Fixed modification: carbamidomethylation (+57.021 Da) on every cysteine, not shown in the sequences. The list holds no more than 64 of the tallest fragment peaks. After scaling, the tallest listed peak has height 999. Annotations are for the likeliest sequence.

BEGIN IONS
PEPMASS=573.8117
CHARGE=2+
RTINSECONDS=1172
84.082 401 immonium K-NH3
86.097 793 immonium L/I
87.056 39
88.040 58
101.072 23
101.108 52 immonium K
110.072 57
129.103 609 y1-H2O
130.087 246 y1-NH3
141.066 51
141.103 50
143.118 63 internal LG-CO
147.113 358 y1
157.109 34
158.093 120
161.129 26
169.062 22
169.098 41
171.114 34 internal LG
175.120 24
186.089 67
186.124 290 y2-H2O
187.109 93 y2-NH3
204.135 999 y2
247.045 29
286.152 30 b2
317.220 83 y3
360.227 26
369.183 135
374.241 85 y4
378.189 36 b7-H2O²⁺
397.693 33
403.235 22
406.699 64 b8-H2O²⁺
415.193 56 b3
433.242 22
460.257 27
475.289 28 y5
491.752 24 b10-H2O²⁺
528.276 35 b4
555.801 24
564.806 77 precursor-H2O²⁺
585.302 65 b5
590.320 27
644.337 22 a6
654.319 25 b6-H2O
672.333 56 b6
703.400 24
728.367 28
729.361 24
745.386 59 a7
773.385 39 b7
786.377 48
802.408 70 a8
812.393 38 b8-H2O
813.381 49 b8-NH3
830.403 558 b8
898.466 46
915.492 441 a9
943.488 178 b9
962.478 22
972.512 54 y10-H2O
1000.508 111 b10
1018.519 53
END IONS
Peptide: REELGSTGIGK
Est. probability: 0.99
Molecular formula: C47H83N15O18; Intensity explained: 84%; Bonds covered: 9 of 10; Precursor neutral mass: 1145.609 Da

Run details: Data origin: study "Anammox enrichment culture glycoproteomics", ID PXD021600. Organisms in this study: Candidatus Kuenenia stuttgartensis and Candidatus Brocadia sapporoensis. Experimental condition: material: enrichment culture biomass. Protease: trypsin. Acquired on Q Exactive with HCD.